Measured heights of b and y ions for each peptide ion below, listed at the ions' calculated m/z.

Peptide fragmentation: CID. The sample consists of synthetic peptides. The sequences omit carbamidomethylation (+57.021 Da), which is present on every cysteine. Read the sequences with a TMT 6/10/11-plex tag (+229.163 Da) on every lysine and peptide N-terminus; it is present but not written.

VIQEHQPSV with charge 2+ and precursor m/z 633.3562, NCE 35
mass=205.118;height=0.03 = y2
mass=284.148;height=0.01 = y5++
mass=302.171;height=0.23 = y3
mass=412.698;height=0.05 = y7++
mass=418.745;height=0.17 = b5++
mass=430.230;height=0.02 = y4
mass=442.323;height=0.01 = b2
mass=469.241;height=0.08 = y8++
mass=482.774;height=1.00 = b6++
mass=531.301;height=0.03 = b7++
mass=567.289;height=0.02 = y5
mass=570.381;height=0.02 = b3
mass=574.817;height=0.12 = b8++
mass=699.424;height=0.07 = b4
mass=836.483;height=0.19 = b5
mass=937.474;height=0.02 = y8
mass=964.541;height=0.56 = b6

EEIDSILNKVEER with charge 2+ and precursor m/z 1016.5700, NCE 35
mass=304.162;height=0.05 = y2
mass=359.213;height=0.08 = b1
mass=433.204;height=0.02 = y3
mass=488.255;height=0.24 = b2
mass=532.273;height=0.03 = y4
mass=558.832;height=0.02 = y7++
mass=601.339;height=0.11 = b3
mass=658.890;height=0.37 = y9++
mass=716.366;height=1.00 = b4
mass=750.937;height=0.06 = b9++
mass=772.946;height=0.10 = y11++
mass=800.472;height=0.07 = b10++
mass=803.398;height=0.14 = b5
mass=837.467;height=0.16 = y12++
mass=864.993;height=0.11 = b11++
mass=889.530;height=0.09 = y5
mass=916.482;height=0.11 = b6
mass=929.514;height=0.24 = b12++
mass=1003.573;height=0.08 = y6
mass=1029.567;height=0.05 = b7
mass=1116.657;height=0.19 = y7
mass=1143.609;height=0.07 = b8
mass=1229.741;height=0.07 = y8
mass=1316.774;height=0.93 = y9
mass=1431.800;height=0.15 = y10
mass=1500.867;height=0.06 = b9
mass=1544.885;height=0.11 = y11
mass=1599.936;height=0.04 = b10
mass=1673.927;height=0.06 = y12
mass=1728.978;height=0.14 = b11
mass=1858.021;height=0.13 = b12

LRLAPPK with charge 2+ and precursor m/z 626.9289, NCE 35
mass=343.254;height=0.07 = b1
mass=376.276;height=0.49 = y1
mass=439.295;height=0.04 = b6++
mass=455.805;height=0.16 = y6++
mass=473.328;height=0.16 = y2
mass=499.355;height=0.31 = b2
mass=570.381;height=1.00 = y3
mass=612.439;height=0.22 = b3
mass=641.418;height=0.31 = y4
mass=683.477;height=0.49 = b4
mass=754.502;height=0.24 = y5
mass=780.529;height=0.04 = b5
mass=877.582;height=0.02 = b6
mass=910.604;height=0.07 = y6

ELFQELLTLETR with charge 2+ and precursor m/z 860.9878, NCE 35
mass=276.167;height=0.38 = y2
mass=359.213;height=0.53 = b1
mass=405.209;height=0.07 = y3
mass=472.297;height=0.49 = b2
mass=518.293;height=0.10 = y4
mass=619.341;height=0.72 = y5
mass=732.425;height=0.27 = y6
mass=747.424;height=0.44 = b4
mass=845.509;height=0.44 = y7
mass=876.466;height=0.78 = b5
mass=974.552;height=0.35 = y8
mass=989.551;height=0.64 = b6
mass=1102.635;height=1.00 = b7
mass=1203.682;height=0.27 = b8
mass=1249.679;height=0.59 = y10
mass=1316.766;height=0.05 = b9
mass=1362.763;height=0.53 = y11
mass=1445.809;height=0.47 = b10
mass=1546.857;height=0.08 = b11

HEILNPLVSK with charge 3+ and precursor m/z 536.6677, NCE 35
mass=281.692;height=0.01 = y3++
mass=305.182;height=0.01 = b3++
mass=361.724;height=0.02 = b4++
mass=376.276;height=0.23 = y1
mass=386.760;height=0.46 = y5++
mass=418.745;height=0.35 = b5++
mass=443.782;height=0.08 = y6++
mass=463.308;height=0.86 = y2
mass=467.271;height=0.42 = b6++
mass=500.324;height=0.02 = y7++
mass=523.813;height=0.61 = b7++
mass=562.376;height=0.70 = y3
mass=573.348;height=1.00 = b8++
mass=609.356;height=0.09 = b3
mass=616.864;height=0.23 = b9++
mass=675.460;height=0.04 = y4
mass=722.440;height=0.10 = b4
mass=772.513;height=0.08 = y5
mass=836.483;height=0.29 = b5
mass=1046.620;height=0.01 = b7

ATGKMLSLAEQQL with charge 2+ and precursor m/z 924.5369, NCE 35
mass=301.207;height=0.01 = b1
mass=402.255;height=0.01 = b2
mass=459.276;height=0.01 = b3
mass=517.262;height=0.03 = y4
mass=530.833;height=0.05 = b6++
mass=574.349;height=0.08 = b7++
mass=588.299;height=0.02 = y5
mass=630.891;height=0.17 = b8++
mass=666.410;height=0.19 = b9++
mass=695.402;height=0.02 = y10++
mass=701.383;height=0.03 = y6
mass=723.913;height=0.02 = y11++
mass=730.931;height=0.29 = b10++
mass=774.437;height=0.03 = y12++
mass=788.415;height=0.04 = y7
mass=794.960;height=0.56 = b11++
mass=816.534;height=0.06 = b4
mass=858.990;height=1.00 = b12++
mass=901.499;height=0.05 = y8
mass=947.575;height=0.05 = b5
mass=1032.539;height=0.02 = y9
mass=1060.659;height=0.10 = b6
mass=1147.691;height=0.06 = b7
mass=1260.775;height=0.10 = b8
mass=1331.812;height=0.08 = b9
mass=1446.819;height=0.01 = y11
mass=1460.855;height=0.10 = b10
mass=1547.866;height=0.02 = y12
mass=1588.913;height=0.03 = b11

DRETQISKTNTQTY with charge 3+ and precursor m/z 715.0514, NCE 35
mass=251.153;height=0.03 = b2++
mass=283.129;height=0.11 = y2
mass=315.674;height=0.11 = b3++
mass=345.197;height=0.17 = b1
mass=366.198;height=0.06 = b4++
mass=430.227;height=0.17 = b5++
mass=486.769;height=0.11 = b6++
mass=501.298;height=0.06 = b2
mass=512.235;height=0.14 = y4
mass=530.285;height=0.14 = b7++
mass=542.795;height=0.03 = y7++
mass=586.311;height=0.08 = y8++
mass=626.278;height=0.19 = y5
mass=630.341;height=0.11 = b3
mass=642.854;height=0.14 = y9++
mass=706.883;height=1.00 = y10++
mass=708.914;height=0.44 = b8++
mass=731.389;height=0.03 = b4
mass=759.438;height=0.11 = b9++
mass=816.459;height=0.36 = b10++
mass=821.928;height=0.03 = y12++
mass=859.447;height=0.14 = b5
mass=866.983;height=0.28 = b11++
mass=899.978;height=0.36 = y13++
mass=931.013;height=0.58 = b12++
mass=972.531;height=0.19 = b6
mass=981.536;height=0.11 = b13++
mass=1059.563;height=0.06 = b7
mass=1084.584;height=0.03 = y7
mass=1171.616;height=0.06 = y8